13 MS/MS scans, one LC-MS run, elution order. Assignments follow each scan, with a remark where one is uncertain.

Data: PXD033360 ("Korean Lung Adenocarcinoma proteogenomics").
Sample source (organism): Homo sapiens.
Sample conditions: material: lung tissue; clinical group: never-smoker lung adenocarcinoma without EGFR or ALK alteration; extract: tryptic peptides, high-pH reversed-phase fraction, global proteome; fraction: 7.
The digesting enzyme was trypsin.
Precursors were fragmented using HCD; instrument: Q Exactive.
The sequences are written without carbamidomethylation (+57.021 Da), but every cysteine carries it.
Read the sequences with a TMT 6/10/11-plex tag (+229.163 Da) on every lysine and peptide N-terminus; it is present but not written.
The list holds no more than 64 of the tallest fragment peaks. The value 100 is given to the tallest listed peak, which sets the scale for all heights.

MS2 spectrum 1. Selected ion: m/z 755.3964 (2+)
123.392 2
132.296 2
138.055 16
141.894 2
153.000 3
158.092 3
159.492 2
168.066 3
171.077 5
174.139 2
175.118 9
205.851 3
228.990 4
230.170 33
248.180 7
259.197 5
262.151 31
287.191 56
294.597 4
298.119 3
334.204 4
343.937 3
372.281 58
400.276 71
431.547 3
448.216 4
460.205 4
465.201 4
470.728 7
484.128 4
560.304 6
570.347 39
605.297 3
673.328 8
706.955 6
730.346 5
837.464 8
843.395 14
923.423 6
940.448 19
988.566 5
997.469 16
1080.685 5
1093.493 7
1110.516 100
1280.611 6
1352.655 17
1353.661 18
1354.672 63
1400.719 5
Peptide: GLP[Oxidation]GPP[Oxidation]GPQGESR
Confidence in the match: 0.75
Other contenders: something else (0.25)
Assignments: 158.092 [y1-17], 171.077 [int(P[Oxidation]G)], 175.118 [y1], 230.170 [whole tag], 259.197 [a1], 262.151 [y2], 287.191 [b1], 372.281 [a2], 400.276 [b2], 448.216 [y4], 470.728 [y9^2], 570.347 [b4], 673.328 [y6], 730.346 [y7], 837.464 [b7], 843.395 [y8], 923.423 [y9-17], 940.448 [y9], 997.469 [y10], 1093.493 [y11-17], 1110.516 [y11]

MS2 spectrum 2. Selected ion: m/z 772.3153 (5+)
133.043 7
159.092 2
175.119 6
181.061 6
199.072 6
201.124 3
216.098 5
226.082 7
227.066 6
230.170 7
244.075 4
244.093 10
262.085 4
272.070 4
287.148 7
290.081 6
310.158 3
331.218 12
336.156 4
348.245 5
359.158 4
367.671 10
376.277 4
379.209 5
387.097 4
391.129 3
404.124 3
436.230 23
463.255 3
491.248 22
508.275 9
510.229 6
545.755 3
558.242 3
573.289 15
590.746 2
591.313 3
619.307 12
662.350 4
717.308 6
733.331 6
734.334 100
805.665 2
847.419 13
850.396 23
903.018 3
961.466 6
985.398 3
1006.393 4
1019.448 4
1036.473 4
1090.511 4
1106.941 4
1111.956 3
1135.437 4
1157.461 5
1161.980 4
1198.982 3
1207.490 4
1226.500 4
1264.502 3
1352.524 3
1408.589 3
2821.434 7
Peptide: TCQDINECETTNECREDEM[Oxidation]CWNYHGGFR as its M+1 isotope
Confidence in the match: 0.90
Share of listed intensity explained: 69%
Protein match: EGF-containing fibulin-like extracellular matrix protein 1 (EFEMP1, Q12805)
Assignments: 133.043 [imm. C(cam)], 159.092 [imm. W], 175.119 [y1], 216.098 [int(TN)], 230.170 [whole tag], 244.093 [int(QD)], 262.085 [int(EC-28)], 272.070 [int(EC-18)], 287.148 [y5^2], 290.081 [int(EC)], 331.218 [b1], 379.209 [y3], 391.129 [int(CET)], 404.124 [int(CQD)], 436.230 [y4], 463.255 [a2], 491.248 [b2], 510.229 [y8-17^2], 573.289 [y5], 591.313 [a3], 619.307 [b3], 717.308 [b4-17], 734.334 [b4], 847.419 [b5], 850.396 [y7], 961.466 [b6], 1019.448 [y8-17], 1036.473 [y8], 1090.511 [b7], 1408.589 [y11-64]

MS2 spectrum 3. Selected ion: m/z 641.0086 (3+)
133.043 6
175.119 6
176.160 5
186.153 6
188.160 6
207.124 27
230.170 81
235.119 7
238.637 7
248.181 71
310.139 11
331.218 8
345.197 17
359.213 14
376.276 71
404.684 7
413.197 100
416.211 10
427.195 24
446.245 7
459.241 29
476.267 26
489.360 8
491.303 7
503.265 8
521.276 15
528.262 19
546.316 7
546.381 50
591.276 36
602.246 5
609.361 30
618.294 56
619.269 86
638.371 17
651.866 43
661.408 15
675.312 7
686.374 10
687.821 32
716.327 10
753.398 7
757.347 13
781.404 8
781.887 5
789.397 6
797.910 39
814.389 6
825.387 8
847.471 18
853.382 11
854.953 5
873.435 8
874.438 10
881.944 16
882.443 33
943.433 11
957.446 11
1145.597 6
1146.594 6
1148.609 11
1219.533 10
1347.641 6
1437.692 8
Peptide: ESGN[Deamidated]GRELGEDGLK as its M+1 isotope
Confidence in the match: 0.90
Share of listed intensity explained: 38%
Protein match: Aldehyde dehydrogenase X, mitochondrial (ALDH1B1, P30837)
Assignments: 230.170 [whole tag], 331.218 [a1], 359.213 [b1], 376.276 [y1], 416.211 [b6^2], 446.245 [b2], 489.360 [y2], 503.265 [b3], 521.276 [y13^3], 546.381 [y3], 618.294 [b4], 651.866 [y10^2], 661.408 [y4], 675.312 [b5], 687.821 [b11^2], 716.327 [b12^2], 781.404 [y13^2], 814.389 [b6-17], 847.471 [y6], 943.433 [b7-17]

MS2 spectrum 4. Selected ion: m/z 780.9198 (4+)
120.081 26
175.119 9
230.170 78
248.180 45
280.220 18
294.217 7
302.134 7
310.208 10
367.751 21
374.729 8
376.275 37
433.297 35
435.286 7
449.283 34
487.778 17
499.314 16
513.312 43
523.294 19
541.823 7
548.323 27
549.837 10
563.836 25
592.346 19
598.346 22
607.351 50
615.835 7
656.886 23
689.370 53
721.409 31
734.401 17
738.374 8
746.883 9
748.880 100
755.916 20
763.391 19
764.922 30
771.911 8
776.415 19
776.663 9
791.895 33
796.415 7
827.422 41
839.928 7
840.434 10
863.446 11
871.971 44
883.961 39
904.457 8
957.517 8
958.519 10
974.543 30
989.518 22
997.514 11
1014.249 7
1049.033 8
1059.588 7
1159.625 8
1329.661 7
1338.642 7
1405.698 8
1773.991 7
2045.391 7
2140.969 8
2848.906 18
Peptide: KFYQTSVESVDFANAPEESRK as its M+1 isotope
Confidence in the match: 0.99
Share of listed intensity explained: 56%
Protein match: Serpin B3 (SERPINB3, P29508)
Assignments: 120.081 [imm. F], 230.170 [whole tag], 294.217 [b1^2], 302.134 [int(SVD)], 310.208 [y3^2], 367.751 [b2^2], 374.729 [y4^2], 376.275 [y1], 449.283 [b3^2], 487.778 [y6^2], 513.312 [b4^2], 523.294 [y7^2], 563.836 [b5^2], 598.346 [b6-18^2], 607.351 [b6^2], 615.835 [y9^2], 656.886 [b7^2], 689.370 [y10^2], 721.409 [b8^2], 738.374 [y11-17^2], 746.883 [y11^2], 755.916 [b9-18^2], 764.922 [b9^2], 776.415 [precursor-17^4], 776.663 [precursor-17^4+i], 796.415 [y12^2], 839.928 [y13^2], 840.434 [y13^2+i], 871.971 [b11^2], 904.457 [y14^2], 957.517 [y6-17], 958.519 [y6-17+i], 974.543 [y6], 1159.625 [y8]

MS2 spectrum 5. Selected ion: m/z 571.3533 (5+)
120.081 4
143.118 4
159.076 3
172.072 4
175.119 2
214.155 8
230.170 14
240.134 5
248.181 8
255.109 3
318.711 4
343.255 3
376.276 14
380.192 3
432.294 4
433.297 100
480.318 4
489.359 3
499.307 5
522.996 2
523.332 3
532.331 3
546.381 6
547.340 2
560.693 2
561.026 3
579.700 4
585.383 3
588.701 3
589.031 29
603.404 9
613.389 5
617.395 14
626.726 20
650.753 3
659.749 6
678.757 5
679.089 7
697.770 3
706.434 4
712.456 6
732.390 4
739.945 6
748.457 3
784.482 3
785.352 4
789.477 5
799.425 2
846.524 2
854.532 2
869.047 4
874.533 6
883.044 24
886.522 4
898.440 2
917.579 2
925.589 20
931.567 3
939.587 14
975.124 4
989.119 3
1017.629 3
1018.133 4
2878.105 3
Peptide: LHRLPIPRPGEVLGLVGTNGIGK as its M+1 isotope
Confidence in the match: 0.80
Other contenders: LHRLPIPRPGEVLGLVGTN[Deamidated]GIGK (0.20)
Protein match: ATP-binding cassette sub-family E member 1 (ABCE1, P61221)
Assignments (first sequence): 159.076 [int(GT)], 172.072 [int(NG)], 230.170 [whole tag], 318.711 [b3^2], 343.255 [b1], 376.276 [y1], 433.297 [y2], 480.318 [b2], 499.307 [b11^3], 532.331 [b12^3], 546.381 [y3], 589.031 [b14^3], 603.404 [y4], 626.726 [b15^3], 659.749 [b16^3], 678.757 [b17^3], 679.089 [b17^3+i], 739.945 [b11-17^2], 748.457 [b11^2], 789.477 [b12-17^2], 854.532 [b13^2], 874.533 [b14-17^2], 883.044 [b14^2], 939.587 [b15^2], 989.119 [b16^2], 1017.629 [b17^2], 1018.133 [b17^2+i]

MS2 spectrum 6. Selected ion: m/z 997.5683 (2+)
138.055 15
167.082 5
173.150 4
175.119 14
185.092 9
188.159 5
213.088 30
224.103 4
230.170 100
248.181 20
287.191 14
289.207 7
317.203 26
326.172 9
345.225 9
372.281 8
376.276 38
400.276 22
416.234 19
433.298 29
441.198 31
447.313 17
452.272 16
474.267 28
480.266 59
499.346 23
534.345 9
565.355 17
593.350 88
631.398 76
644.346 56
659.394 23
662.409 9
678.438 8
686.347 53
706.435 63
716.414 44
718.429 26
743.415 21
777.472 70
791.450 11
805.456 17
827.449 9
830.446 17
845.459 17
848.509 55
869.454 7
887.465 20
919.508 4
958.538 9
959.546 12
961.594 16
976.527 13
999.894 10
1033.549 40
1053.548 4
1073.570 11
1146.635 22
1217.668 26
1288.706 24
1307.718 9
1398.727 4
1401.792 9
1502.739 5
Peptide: SYLLAALGGNSSPSAK
Confidence in the match: 0.99
Share of listed intensity explained: 57%
Protein match: Large ribosomal subunit protein P2 (RPLP2, P05387)
Assignments: 167.082 [int(SP-18)], 185.092 [int(SP)], 230.170 [whole tag], 289.207 [a1], 317.203 [b1], 376.276 [y1], 447.313 [y2], 452.272 [a2], 480.266 [b2], 534.345 [y3], 565.355 [a3], 593.350 [b3], 631.398 [y4], 678.438 [a4], 706.435 [b4], 718.429 [y5], 777.472 [b5], 805.456 [y6], 848.509 [b6], 919.508 [y7], 961.594 [b7], 976.527 [y8], 1033.549 [y9], 1146.635 [y10], 1217.668 [y11], 1288.706 [y12], 1401.792 [y13]

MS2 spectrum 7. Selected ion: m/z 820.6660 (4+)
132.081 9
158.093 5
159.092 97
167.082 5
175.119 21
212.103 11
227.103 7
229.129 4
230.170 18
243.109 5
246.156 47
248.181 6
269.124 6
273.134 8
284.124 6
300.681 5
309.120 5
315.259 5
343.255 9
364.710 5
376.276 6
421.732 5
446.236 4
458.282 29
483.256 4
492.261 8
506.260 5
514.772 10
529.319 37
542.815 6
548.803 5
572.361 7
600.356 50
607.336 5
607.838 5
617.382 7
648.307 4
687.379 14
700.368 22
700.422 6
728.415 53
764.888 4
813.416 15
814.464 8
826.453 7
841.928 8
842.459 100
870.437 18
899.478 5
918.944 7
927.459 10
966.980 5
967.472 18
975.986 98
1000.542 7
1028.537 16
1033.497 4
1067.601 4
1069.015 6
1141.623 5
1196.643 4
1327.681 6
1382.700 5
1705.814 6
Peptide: IDAAQNWLADPNGGPEGEEQIRGALAEAR as its M+2 isotope
Confidence in the match: 0.99
Share of listed intensity explained: 89%
Protein match: Vinculin (VCL, P18206)
Assignments: 158.093 [y1-17], 159.092 [imm. W], 175.119 [y1], 212.103 [int(PN)], 227.103 [int(PE)], 229.129 [y2-17], 230.170 [whole tag], 243.109 [int(QN)], 246.156 [y2], 269.124 [int(PNG)], 284.124 [int(ADP)], 315.259 [a1], 343.255 [b1], 446.236 [y4], 458.282 [b2], 529.319 [b3], 542.815 [y10^2], 572.361 [a4], 600.356 [b4], 607.336 [y11^2], 607.838 [y11^2+i], 687.379 [y7], 700.368 [y13^2], 700.422 [a5], 728.415 [b5], 764.888 [y14^2], 813.416 [y15^2], 814.464 [a6], 826.453 [y8-17], 841.928 [y16^2], 842.459 [b6], 870.437 [y17^2], 918.944 [y18-17^2], 927.459 [y18^2], 966.980 [y19-18^2], 967.472 [y19-17^2], 975.986 [y19^2], 1000.542 [a7], 1028.537 [b7], 1033.497 [y20^2], 1067.601 [y10-17], 1069.015 [y21^2], 1141.623 [b8], 1196.643 [y11-17], 1327.681 [b10], 1382.700 [y13-17]

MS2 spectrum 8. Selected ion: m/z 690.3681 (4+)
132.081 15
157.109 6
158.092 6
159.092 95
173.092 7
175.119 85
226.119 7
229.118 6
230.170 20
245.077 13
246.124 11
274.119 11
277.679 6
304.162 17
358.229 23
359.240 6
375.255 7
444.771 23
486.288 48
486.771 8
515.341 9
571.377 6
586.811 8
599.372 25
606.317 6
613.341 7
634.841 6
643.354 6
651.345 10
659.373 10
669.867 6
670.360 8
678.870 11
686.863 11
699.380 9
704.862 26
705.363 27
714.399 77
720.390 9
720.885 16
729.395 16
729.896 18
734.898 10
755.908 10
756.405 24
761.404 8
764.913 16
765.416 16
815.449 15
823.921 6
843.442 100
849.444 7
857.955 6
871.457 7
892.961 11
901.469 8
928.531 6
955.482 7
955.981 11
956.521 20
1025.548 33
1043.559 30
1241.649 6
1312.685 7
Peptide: QQLDELSWATALAEGERDALRR as its M+1 isotope
Confidence in the match: 0.99
Share of listed intensity explained: 78%
Protein match: Synemin (SYNM, O15061)
Assignments: 157.109 [y1-18], 158.092 [y1-17], 159.092 [imm. W], 173.092 [int(AT)], 175.119 [y1], 229.118 [int(LD)], 230.170 [whole tag], 245.077 [int(DE)], 246.124 [int(SW-28)], 274.119 [int(SW)], 358.229 [b1], 486.288 [b2], 486.771 [y8^2], 515.341 [y4], 571.377 [a3], 586.811 [y10^2], 599.372 [b3], 613.341 [y5-17], 634.841 [y11-17^2], 643.354 [y11^2], 669.867 [y12-18^2], 670.360 [y12-17^2], 678.870 [y12^2], 714.399 [b4], 720.390 [y13-18^2], 720.885 [y13-17^2], 729.395 [y13^2], 729.896 [y13^2+i], 755.908 [y14-18^2], 756.405 [y14-17^2], 764.913 [y14^2], 765.416 [y14^2+i], 815.449 [a5], 843.442 [b5], 849.444 [y15-17^2], 857.955 [y15^2], 892.961 [y16-17^2], 901.469 [y16^2], 928.531 [a6], 956.521 [b6], 1025.548 [b7-18], 1043.559 [b7]

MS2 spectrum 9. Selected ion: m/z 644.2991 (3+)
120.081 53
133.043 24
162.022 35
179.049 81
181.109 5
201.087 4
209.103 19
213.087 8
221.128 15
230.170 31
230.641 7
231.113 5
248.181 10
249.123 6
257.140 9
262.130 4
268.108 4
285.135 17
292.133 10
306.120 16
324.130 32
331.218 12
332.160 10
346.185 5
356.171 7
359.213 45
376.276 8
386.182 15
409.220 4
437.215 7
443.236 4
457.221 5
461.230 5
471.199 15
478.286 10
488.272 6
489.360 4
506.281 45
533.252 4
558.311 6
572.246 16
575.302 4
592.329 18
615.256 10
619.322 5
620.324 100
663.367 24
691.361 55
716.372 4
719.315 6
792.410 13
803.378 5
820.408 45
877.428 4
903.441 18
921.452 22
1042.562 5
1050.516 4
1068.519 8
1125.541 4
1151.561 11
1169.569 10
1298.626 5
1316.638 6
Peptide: EFNAETFTFHADIC
Confidence in the match: 0.99
Share of listed intensity explained: 82%
Protein match: Albumin (ALB, P02768)
Assignments: 120.081 [imm. F], 133.043 [imm. C(cam)], 179.049 [y1], 181.109 [int(HA-28)], 201.087 [int(AE)], 209.103 [int(HA)], 221.128 [int(TF-28)], 230.170 [whole tag], 231.113 [int(TF-18)], 249.123 [int(TF)], 257.140 [int(FH-28)], 285.135 [int(FH)], 292.133 [y2], 324.130 [int(HAD)], 331.218 [a1], 356.171 [int(FHA)], 359.213 [b1], 386.182 [int(TFH)], 437.215 [int(HADI)], 457.221 [int(TFHA)], 471.199 [int(FHAD)], 478.286 [a2], 488.272 [b2-18], 506.281 [b2], 533.252 [int(FTFH)], 592.329 [a3], 615.256 [y5], 620.324 [b3], 663.367 [a4], 691.361 [b4], 792.410 [a5], 803.378 [b5-17], 820.408 [b5], 903.441 [b6-18], 921.452 [b6], 1050.516 [b7-18], 1068.519 [b7], 1151.561 [b8-18], 1169.569 [b8], 1298.626 [b9-18], 1316.638 [b9]

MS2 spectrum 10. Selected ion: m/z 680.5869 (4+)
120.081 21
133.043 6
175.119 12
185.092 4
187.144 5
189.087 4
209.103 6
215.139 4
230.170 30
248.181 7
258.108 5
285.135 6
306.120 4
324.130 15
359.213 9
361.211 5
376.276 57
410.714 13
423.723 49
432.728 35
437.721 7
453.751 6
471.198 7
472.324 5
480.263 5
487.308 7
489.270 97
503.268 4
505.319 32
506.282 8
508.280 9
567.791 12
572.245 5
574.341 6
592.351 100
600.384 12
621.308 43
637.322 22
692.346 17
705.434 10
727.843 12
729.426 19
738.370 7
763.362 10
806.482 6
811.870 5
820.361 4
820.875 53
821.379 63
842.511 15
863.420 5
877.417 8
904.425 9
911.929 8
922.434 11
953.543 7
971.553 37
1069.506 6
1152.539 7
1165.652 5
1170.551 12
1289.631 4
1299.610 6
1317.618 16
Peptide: EFN[Deamidated]AETFTFHADICTLSEK
Confidence in the match: 0.99
Share of listed intensity explained: 59%
Protein match: Albumin (ALB, P02768)
Assignments: 120.081 [imm. F], 133.043 [imm. C(cam)], 187.144 [int(TL-28)], 209.103 [int(HA)], 215.139 [int(TL)], 230.170 [whole tag], 285.135 [int(FH)], 324.130 [int(HAD)], 359.213 [b1], 376.276 [y1], 471.198 [int(FHAD)], 487.308 [y2-18], 505.319 [y2], 506.282 [b2], 574.341 [y3-18], 592.351 [y3], 621.308 [b3], 692.346 [b4], 705.434 [y4], 727.843 [b10^2], 763.362 [b11^2], 806.482 [y5], 811.870 [b12-18^2], 820.875 [b12^2], 821.379 [b12^2+i], 877.417 [b13^2], 904.425 [b6-18], 922.434 [b6], 1069.506 [b7], 1152.539 [b8-18], 1170.551 [b8], 1289.631 [a9], 1299.610 [b9-18], 1317.618 [b9]

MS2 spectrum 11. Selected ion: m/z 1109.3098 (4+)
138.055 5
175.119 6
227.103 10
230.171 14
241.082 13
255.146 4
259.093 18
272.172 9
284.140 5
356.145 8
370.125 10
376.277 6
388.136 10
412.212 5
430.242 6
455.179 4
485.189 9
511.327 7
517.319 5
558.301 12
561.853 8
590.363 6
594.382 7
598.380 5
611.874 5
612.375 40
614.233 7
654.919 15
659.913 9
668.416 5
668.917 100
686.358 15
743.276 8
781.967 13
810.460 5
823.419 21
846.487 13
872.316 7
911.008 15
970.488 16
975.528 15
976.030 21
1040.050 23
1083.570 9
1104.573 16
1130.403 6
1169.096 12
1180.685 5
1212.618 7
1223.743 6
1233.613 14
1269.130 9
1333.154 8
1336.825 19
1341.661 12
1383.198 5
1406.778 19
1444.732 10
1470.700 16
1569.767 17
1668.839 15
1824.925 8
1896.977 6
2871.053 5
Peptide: STVFKTTIPEEEEEEEEAAGVVVEEELFHQQGTPR as its M+2 isotope
Confidence in the match: 0.99
Share of listed intensity explained: 83%
Protein match: Lamin-B1 (LMNB1, P20700)
Assignments: 175.119 [y1], 227.103 [int(PE)], 230.171 [whole tag], 241.082 [int(EE-18)], 255.146 [y2-17], 259.093 [int(EE)], 272.172 [y2], 356.145 [int(PEE)], 370.125 [int(EEE-18)], 388.136 [int(EEE)], 412.212 [y7^2], 430.242 [y4], 485.189 [int(PEEE)], 511.327 [b5^2], 517.319 [b3], 558.301 [y5], 561.853 [b6^2], 612.375 [b7^2], 614.233 [int(PEEEE)], 659.913 [b8-18^2], 668.917 [b8^2], 686.358 [y6], 743.276 [int(PEEEEE)], 781.967 [b10^2], 823.419 [y7], 846.487 [b11^2], 911.008 [b12^2], 970.488 [y8], 975.528 [b13^2], 976.030 [b13^2+i], 1040.050 [b14^2], 1083.570 [y9], 1104.573 [b15^2], 1169.096 [b16^2], 1212.618 [y10], 1223.743 [b7], 1233.613 [b17^2], 1269.130 [b18^2], 1333.154 [b20^2], 1336.825 [b8], 1341.661 [y11], 1470.700 [y12], 1569.767 [y13], 1668.839 [y14], 1824.925 [y16]

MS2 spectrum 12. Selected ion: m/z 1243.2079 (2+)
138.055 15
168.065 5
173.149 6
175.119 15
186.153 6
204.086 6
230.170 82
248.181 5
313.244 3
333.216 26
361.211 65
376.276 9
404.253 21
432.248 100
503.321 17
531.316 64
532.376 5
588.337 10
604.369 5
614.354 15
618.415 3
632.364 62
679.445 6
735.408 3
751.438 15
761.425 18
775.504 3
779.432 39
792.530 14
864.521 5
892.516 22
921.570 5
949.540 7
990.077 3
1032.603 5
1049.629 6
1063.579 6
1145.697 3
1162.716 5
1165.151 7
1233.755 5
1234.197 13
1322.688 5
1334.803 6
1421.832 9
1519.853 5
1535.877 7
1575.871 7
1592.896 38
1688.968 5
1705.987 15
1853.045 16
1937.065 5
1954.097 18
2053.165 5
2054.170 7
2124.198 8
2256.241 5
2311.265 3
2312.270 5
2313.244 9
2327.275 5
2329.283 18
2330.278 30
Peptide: MAVTFIGNSTAIQELFKR as its M+1 isotope
Confidence in the match: 0.99
Share of listed intensity explained: 84%
Protein match: Tubulin beta chain (TUBB, P07437)
Assignments: 175.119 [y1], 230.170 [whole tag], 333.216 [a1], 361.211 [b1], 404.253 [a2], 432.248 [b2], 503.321 [a3], 531.316 [b3], 532.376 [y2], 604.369 [a4], 614.354 [b4-18], 618.415 [int(LFK)], 632.364 [b4], 679.445 [y3], 751.438 [a5], 761.425 [b5-18], 775.504 [y4-17], 779.432 [b5], 792.530 [y4], 864.521 [a6], 892.516 [b6], 921.570 [y5], 949.540 [b7], 1032.603 [y6-17], 1049.629 [y6], 1063.579 [b8], 1145.697 [y7-17], 1162.716 [y7], 1233.755 [y8], 1234.197 [precursor-17^2], 1322.688 [b11], 1334.803 [y9], 1421.832 [y10], 1535.877 [y11], 1575.871 [y12-17], 1592.896 [y12], 1688.968 [y13-17], 1705.987 [y13], 1853.045 [y14], 1937.065 [y15-17], 1954.097 [y15], 2053.165 [y16], 2054.170 [y16+i], 2124.198 [y17]

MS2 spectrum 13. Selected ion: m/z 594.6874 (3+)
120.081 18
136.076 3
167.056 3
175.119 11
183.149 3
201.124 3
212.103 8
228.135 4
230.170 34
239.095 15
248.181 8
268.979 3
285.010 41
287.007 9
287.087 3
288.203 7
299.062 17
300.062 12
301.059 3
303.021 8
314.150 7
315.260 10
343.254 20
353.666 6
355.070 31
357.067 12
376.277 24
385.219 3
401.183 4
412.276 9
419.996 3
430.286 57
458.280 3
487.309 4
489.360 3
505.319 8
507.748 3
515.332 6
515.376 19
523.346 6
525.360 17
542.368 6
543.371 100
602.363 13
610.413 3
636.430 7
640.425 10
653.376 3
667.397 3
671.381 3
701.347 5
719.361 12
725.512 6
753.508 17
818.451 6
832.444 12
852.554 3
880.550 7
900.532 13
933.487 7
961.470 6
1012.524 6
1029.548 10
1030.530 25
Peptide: ISLPLPNFS[Dehydrated]SLNLR
Confidence in the match: 0.85
Other contenders: something else (0.15)
Share of listed intensity explained: 53%
Protein match: Vimentin (VIM, P08670)
Assignments: 120.081 [imm. F], 175.119 [y1], 201.124 [int(SL)], 212.103 [int(PN)], 228.135 [int(LN)], 230.170 [whole tag], 288.203 [y2], 315.260 [a1], 343.254 [b1], 385.219 [y3-17], 412.276 [b2-18], 430.286 [b2], 515.332 [y4], 515.376 [a3], 525.360 [b3-18], 543.371 [b3], 602.363 [y5], 640.425 [b4], 653.376 [y6-18], 671.381 [y6], 725.512 [a5], 753.508 [b5], 818.451 [y7], 1012.524 [y9-17], 1029.548 [y9]